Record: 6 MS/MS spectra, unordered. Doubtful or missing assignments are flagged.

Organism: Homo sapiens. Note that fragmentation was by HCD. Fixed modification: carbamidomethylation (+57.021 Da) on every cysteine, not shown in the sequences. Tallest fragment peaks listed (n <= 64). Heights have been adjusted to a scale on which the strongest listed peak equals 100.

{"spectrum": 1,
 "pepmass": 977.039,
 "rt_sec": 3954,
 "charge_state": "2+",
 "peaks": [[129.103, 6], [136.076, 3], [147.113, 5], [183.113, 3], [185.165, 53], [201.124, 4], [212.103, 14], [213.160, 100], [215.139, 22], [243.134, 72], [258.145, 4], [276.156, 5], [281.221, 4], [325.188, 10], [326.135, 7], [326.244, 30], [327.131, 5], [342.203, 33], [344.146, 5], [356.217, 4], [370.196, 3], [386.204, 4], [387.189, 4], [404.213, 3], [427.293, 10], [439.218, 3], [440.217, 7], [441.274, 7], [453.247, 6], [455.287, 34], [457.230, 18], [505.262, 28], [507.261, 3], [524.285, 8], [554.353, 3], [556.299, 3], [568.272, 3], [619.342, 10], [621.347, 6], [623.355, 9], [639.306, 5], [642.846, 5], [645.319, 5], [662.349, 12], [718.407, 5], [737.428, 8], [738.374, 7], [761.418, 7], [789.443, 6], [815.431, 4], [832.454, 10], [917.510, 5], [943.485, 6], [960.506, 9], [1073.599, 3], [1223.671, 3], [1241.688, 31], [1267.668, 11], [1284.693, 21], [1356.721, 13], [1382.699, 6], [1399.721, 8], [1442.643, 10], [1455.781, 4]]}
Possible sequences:
1. LVLEVDPNIQAVR(+0.98)TQEK, probability 0.90
2. LVLEVDPNIQAVRTQ(+0.98)EK, probability 0.10
PTMs: citrullination on R13
Peak assignments (best match): {"213.16": "b2", "243.13": "int LE", "185.17": "a2", "455.29": "b4", "342.20": "int VLE", "326.24": "b3", "505.26": "y4", "215.14": "int LE-CO", "1284.69": "y11", "457.23": "int LEVD", "212.10": "int PN", "662.35": "y5", "1267.67": "y11-NH3", "832.45": "y7", "325.19": "int PNI", "427.29": "a4", "960.51": "y8", "623.36": "int PNIQAV", "1399.72": "y12", "524.29": "int PNIQA", "441.27": "int VLEV", "761.42": "y6", "440.22": "int DPNI", "326.14": "int EVD-H2O", "1382.70": "y12-NH3", "943.49": "y8-NH3", "453.25": "int PNIQ", "129.10": "y1-H2O", "344.15": "int EVD", "327.13": "int DPN", "642.85": "y11²⁺", "645.32": "y5-NH3", "276.16": "y2", "147.11": "y1", "258.15": "y2-H2O", "815.43": "y7-NH3", "386.20": "y3-H2O", "387.19": "y3-NH3", "404.21": "y3", "554.35": "b5", "1073.60": "y9"}

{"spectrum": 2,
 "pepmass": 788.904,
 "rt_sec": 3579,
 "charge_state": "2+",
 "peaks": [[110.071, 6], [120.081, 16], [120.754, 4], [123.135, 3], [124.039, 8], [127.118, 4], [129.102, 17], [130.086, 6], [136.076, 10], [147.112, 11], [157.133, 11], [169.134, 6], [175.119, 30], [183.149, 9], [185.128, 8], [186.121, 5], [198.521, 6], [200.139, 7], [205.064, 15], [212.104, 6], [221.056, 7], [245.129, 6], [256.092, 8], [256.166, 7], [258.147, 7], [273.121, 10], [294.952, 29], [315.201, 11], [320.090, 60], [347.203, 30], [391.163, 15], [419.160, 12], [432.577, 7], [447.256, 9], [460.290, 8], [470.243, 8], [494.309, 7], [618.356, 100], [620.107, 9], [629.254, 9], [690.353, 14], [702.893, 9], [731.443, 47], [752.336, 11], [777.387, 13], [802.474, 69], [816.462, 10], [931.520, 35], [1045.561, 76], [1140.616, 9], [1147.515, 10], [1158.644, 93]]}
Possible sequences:
1. GM(+15.99)DVLNEAIGTLTAR, probability 0.99
PTMs: oxidation on M2
Peak assignments: {"618.36": "y6", "1158.64": "y11", "1045.56": "y10", "802.47": "y8", "320.09": "b3", "731.44": "y7", "931.52": "y9", "347.20": "y3", "175.12": "y1", "391.16": "a4", "205.06": "b2", "419.16": "b4", "157.13": "int AI-CO", "629.25": "b6-NH3", "256.09": "b3-CH4SO", "185.13": "int AI", "460.29": "y4"}

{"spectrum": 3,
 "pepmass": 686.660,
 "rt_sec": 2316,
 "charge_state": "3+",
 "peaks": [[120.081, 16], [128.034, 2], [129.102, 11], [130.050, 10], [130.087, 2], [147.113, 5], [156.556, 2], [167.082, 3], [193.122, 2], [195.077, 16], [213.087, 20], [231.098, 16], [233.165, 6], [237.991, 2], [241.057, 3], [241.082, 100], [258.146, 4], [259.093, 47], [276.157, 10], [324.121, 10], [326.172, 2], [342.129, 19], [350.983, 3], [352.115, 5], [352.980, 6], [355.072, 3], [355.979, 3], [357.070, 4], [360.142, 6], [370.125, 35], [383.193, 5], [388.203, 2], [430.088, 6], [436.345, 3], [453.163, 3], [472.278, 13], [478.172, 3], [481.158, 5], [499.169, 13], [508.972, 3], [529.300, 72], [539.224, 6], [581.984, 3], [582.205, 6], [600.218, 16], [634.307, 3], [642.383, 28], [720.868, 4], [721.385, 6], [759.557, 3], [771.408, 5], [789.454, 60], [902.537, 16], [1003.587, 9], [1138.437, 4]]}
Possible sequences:
1. EEEETGENHTIFIGPVEK, probability 0.99
PTMs: none
Peak assignments: {"241.08": "b2-H2O", "529.30": "y5", "789.45": "y7", "259.09": "b2", "370.13": "b3-H2O", "642.38": "y6", "902.54": "y8", "231.10": "a2", "120.08": "imm F", "600.22": "b5-H2O", "472.28": "y4", "499.17": "b4-H2O", "129.10": "y1-H2O", "276.16": "y2", "1003.59": "y9", "360.14": "a3", "383.19": "int GPVE", "771.41": "y14²⁺", "147.11": "y1", "258.15": "y2-H2O", "1138.44": "b10-H2O", "326.17": "int PVE", "130.09": "y1-NH3"}

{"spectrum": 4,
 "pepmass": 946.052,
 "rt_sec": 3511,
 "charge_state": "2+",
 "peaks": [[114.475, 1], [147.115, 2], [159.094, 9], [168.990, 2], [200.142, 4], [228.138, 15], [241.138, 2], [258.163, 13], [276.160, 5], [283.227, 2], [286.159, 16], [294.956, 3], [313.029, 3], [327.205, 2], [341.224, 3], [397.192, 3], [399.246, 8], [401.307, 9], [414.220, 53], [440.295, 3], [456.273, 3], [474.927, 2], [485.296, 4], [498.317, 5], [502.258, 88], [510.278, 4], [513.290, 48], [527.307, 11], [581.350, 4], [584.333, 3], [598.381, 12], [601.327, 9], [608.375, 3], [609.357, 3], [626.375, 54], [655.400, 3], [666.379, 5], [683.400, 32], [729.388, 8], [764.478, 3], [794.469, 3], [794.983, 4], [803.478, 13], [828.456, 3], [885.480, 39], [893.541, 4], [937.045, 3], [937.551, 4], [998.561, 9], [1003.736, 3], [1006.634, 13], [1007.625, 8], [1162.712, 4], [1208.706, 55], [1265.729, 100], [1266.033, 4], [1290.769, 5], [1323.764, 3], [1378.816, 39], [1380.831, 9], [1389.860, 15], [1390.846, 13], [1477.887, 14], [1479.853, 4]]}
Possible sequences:
1. WVQVLGPLIGVQVPKEK with an M+1 precursor, probability 0.45
2. WVQVLGPLIGVQ(+0.98)VPKEK, probability 0.45
Peak assignments (best match): {"626.38": "b5", "414.22": "b3", "513.29": "b4", "683.40": "b6", "286.16": "b2", "258.16": "a2", "598.38": "a5", "159.09": "imm W", "1290.77": "b12", "276.16": "y2", "485.30": "a4", "1162.71": "b11", "893.54": "b8", "341.22": "int QVL", "655.40": "a6", "397.19": "b3-NH3", "440.30": "int VQVL", "327.21": "int VQV", "147.12": "y1"}

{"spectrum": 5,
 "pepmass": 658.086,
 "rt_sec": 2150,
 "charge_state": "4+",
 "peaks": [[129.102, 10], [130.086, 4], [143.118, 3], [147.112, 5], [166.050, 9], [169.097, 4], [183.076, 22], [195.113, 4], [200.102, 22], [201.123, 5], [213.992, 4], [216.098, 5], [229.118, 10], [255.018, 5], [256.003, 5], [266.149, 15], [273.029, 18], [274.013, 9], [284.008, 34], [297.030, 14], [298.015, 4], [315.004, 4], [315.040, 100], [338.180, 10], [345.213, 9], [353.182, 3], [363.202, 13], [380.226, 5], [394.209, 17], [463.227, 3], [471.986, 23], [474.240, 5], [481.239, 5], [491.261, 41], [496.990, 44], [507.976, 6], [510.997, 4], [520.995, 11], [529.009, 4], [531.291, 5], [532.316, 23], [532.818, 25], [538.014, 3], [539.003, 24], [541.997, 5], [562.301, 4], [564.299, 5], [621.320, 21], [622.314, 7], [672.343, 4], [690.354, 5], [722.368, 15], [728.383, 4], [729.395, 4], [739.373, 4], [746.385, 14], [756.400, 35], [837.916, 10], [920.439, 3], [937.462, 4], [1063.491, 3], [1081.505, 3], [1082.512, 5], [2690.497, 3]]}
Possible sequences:
1. AQPPPAQPPAPPASQLSGSQTGGSSSVK, probability 0.90
PTMs: none
Peak assignments: {"491.26": "b5", "200.10": "b2", "183.08": "b2-NH3", "621.32": "y7", "394.21": "b4", "266.15": "int PPA", "722.37": "y8", "363.20": "int PPPA", "129.10": "y1-H2O", "837.92": "y18²⁺", "564.30": "y6", "481.24": "int PPASQ", "690.35": "b7", "216.10": "int TGG", "147.11": "y1", "531.29": "int PPAPPA", "474.24": "b5-NH3", "562.30": "b6", "130.09": "y1-NH3", "672.34": "b7-H2O", "937.46": "y10", "1081.51": "y12", "1063.49": "y12-H2O", "920.44": "y10-NH3", "353.18": "int PPAS"}

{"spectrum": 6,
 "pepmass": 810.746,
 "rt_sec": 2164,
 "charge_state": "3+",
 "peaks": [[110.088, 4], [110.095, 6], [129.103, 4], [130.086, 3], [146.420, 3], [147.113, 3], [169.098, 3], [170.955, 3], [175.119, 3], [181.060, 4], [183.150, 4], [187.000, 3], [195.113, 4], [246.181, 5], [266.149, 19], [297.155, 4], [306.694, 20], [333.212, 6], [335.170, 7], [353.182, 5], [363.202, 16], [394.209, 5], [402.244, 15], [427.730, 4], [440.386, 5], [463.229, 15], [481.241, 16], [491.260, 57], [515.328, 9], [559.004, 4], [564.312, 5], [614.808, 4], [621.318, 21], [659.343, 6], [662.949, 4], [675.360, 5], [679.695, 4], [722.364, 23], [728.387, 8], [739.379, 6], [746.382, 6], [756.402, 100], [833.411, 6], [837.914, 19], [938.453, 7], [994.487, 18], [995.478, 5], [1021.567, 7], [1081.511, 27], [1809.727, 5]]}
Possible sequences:
1. PPPAQPPAPPASQLSGSQTGGSSSVK, probability 0.90
PTMs: none
Peak assignments: {"756.40": "b8", "491.26": "b5", "1081.51": "y12", "722.36": "y8", "621.32": "y7", "837.91": "y18²⁺", "266.15": "int PPA", "994.49": "y11", "481.24": "int PPASQ", "363.20": "b4", "739.38": "b8-NH3", "333.21": "y3", "394.21": "int PPAQ", "353.18": "int PPAS", "246.18": "y2", "129.10": "y1-H2O", "297.16": "int PAQ", "195.11": "b2", "169.10": "int PA", "130.09": "y1-NH3", "147.11": "y1"}